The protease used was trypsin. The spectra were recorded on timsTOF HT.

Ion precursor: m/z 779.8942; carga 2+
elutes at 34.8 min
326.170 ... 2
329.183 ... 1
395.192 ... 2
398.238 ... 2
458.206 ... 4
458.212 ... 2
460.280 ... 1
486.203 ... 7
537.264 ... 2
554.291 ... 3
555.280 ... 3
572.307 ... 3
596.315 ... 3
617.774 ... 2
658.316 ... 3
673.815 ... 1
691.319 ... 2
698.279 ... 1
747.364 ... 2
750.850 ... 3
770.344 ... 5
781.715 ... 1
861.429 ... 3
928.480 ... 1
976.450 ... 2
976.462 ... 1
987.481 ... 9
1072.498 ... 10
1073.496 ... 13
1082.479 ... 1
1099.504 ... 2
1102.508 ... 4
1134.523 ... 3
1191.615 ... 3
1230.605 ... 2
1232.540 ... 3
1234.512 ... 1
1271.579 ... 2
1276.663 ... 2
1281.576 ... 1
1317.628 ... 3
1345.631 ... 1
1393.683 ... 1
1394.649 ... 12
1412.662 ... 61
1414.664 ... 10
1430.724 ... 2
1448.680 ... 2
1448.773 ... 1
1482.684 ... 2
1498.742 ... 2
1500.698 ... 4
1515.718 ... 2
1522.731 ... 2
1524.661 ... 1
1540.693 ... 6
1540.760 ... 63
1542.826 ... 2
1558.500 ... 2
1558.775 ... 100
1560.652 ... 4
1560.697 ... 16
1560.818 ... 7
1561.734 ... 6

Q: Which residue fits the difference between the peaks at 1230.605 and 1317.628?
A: Taking the difference yields 87.023, in agreement with serine (S), residue mass 87.032.

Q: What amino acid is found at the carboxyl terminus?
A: K, that is, lysine.

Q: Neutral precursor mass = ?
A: By the relation M = (m/z − 1.00728) × 2, M is 1557.774 Da.

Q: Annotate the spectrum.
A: 460.28 (y4); 987.48 (y8); 1102.51 (y9 +D); 1230.61 (y10 +K); 1317.63 (y11 +S); 1430.72 (y12 +L); 329.18 (b3 +QLS); 572.31 (b5 +KD); 1099.50 (b9); 1412.66 (b12 +IEA); 554.29 (b5-H2O); 555.28 (b5-NH3); 1082.48 (b9-NH3); 1394.65 (b12-H2O); 1558.78 (precursor)

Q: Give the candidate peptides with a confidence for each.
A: QLSKDPWEN[Deamidated]IEAK
Chance of being right: 0.90

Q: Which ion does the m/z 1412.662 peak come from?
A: The peak at m/z 1412.662 belongs to b12, i.e. the first 12 residues (QLSKDPWENIEA), charge 1+.

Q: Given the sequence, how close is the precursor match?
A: With a calculated m/z of 779.8910, the error comes to +4.1 ppm.

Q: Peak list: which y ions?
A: y4, y8, y9, y10, y11 and y12.

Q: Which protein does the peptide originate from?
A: Small ribosomal subunit protein bS1 (D1631_12990, A0A3M7L991), residues 379 to 391.